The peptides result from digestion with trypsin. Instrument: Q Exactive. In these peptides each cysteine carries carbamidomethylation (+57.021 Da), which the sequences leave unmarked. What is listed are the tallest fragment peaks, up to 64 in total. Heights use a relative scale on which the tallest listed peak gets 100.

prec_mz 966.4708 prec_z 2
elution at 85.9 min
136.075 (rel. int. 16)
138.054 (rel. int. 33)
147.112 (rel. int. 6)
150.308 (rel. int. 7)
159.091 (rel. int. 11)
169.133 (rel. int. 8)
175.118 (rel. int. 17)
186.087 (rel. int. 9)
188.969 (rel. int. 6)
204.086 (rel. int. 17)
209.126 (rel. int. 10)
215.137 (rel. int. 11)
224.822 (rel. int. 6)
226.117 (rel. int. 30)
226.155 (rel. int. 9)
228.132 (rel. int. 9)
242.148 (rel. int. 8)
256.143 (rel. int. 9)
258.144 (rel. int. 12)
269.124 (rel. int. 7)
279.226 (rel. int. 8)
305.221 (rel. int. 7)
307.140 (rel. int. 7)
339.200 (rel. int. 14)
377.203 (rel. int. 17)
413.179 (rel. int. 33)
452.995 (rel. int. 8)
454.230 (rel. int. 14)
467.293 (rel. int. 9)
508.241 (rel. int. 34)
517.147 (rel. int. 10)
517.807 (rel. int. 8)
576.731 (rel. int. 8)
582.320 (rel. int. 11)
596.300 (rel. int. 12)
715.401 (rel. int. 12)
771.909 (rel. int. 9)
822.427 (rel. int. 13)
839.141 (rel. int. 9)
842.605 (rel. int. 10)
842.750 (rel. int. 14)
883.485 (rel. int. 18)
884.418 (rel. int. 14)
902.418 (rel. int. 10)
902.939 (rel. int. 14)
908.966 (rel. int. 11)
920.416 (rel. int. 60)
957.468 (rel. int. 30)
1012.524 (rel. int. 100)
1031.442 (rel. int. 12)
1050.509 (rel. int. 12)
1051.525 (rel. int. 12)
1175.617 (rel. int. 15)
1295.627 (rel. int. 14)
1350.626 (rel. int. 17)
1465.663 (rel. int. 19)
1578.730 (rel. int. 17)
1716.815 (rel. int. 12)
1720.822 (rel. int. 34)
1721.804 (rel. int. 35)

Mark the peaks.
147.112 -> y1, 159.091 -> immonium W, 209.126 -> b2-NH3, 226.117 -> int(PQ), 226.155 -> b2, 242.148 -> int(QL), 258.144 -> y2-H2O, 339.200 -> int(PQL), 377.203 -> y3, 413.179 -> int(EPW), 454.230 -> int(PQLD), 467.293 -> b4, 508.241 -> y4, 582.320 -> b5, 883.485 -> b8, 884.418 -> b15-H2O++, 902.418 -> y15++, 920.416 -> y7, 957.468 -> precursor-H2O++, 1012.524 -> b9, 1031.442 -> y8-H2O, 1350.626 -> y11, 1465.663 -> y12, 1578.730 -> y13

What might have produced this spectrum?
KPQLDTSIEPWEMTEK (99%)

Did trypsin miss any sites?
Missed sites: 0.